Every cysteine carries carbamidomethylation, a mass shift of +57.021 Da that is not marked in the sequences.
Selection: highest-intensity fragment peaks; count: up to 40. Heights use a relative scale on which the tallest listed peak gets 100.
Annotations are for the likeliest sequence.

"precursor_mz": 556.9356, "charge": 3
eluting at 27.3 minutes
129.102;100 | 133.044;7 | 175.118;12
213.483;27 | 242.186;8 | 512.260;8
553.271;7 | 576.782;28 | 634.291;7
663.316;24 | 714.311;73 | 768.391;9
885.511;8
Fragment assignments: y1 +R (175.12) | y5 (663.32) | y8(2+) +GFR (512.26) | y9(2+) +E (576.78) | y10(2+) +D (634.29) | y11(2+) +C (714.31) | b2 +LK (242.19) | imm(C(cam)) (133.04)
Best hit: LKCDEGFRPYNNR
Probability correct: 99%
Lower-ranked matches: nothing close
Elemental formula: C71H109N23O22S; Intensity explained: 53%; From protein: C3/C5 convertase (DPMN_149288, A0A9D4FB33); Residues: 47-59

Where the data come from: Taxon: Dreissena polymorpha. enzyme=trypsin. Measured on Q Exactive HF.